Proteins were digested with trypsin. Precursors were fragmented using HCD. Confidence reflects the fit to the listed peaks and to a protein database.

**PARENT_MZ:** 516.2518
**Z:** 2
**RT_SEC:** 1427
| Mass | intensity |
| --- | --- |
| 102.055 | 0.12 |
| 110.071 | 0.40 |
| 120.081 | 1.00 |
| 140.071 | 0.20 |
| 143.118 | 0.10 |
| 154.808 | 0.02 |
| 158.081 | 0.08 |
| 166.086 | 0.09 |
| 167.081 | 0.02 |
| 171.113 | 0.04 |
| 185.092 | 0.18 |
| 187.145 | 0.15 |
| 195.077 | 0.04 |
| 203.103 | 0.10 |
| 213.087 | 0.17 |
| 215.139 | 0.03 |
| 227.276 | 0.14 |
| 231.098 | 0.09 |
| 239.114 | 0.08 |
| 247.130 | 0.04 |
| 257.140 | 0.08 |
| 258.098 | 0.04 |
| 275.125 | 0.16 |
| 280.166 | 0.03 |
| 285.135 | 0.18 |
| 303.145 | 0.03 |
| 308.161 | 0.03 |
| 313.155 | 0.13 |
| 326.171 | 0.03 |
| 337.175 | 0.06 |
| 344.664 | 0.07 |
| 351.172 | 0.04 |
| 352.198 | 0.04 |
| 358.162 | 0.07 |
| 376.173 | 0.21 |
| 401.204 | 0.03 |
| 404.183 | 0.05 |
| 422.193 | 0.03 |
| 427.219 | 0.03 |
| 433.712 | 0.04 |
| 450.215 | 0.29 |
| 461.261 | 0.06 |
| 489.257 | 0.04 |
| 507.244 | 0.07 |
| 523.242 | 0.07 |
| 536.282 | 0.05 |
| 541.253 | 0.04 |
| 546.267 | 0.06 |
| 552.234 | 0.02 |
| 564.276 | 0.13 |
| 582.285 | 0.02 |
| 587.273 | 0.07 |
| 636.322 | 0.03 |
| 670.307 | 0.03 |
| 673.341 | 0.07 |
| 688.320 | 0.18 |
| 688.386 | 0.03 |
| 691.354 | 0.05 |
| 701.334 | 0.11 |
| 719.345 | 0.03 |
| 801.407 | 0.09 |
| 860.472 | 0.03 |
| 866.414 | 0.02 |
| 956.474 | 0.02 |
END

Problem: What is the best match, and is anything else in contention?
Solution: {"ETITHHFF": "99%"}

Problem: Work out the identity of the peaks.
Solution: {"a1": 102.055, "immonium H": 110.071, "immonium F": 120.081, "y1": 166.086, "int(TI-CO)": 187.145, "a2": 203.103, "b2-H2O": 213.087, "int(TI)": 215.139, "b2": 231.098, "int(TH)": 239.114, "int(HH-CO)": 247.130, "int(HF-CO)": 257.140, "int(HH)": 275.125, "int(HF)": 285.135, "y2": 313.155, "b3-H2O": 326.171, "y5++": 344.664, "b6-H2O++": 351.172, "int(ITH)": 352.198, "int(THH-H2O)": 358.162, "int(THH)": 376.173, "y6++": 401.204, "int(HHF)": 422.193, "b4-H2O": 427.219, "b7++": 433.712, "y3": 450.215, "int(ITHH)": 489.257, "precursor-H2O++": 507.244, "int(THHF)": 523.242, "b5-H2O": 564.276, "b5": 582.285, "y4": 587.273, "y5-H2O": 670.307, "y5": 688.320, "a6": 691.354, "b6-H2O": 701.334, "b6": 719.345, "y6": 801.407, "b7": 866.414}

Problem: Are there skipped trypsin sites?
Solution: No.

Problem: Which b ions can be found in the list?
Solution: b2, b5, b6 and b7.

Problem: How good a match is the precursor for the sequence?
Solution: Computed m/z 516.2509, giving +1.8 ppm error.

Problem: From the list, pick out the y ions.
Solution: y1, y2, y3, y4, y5 and y6.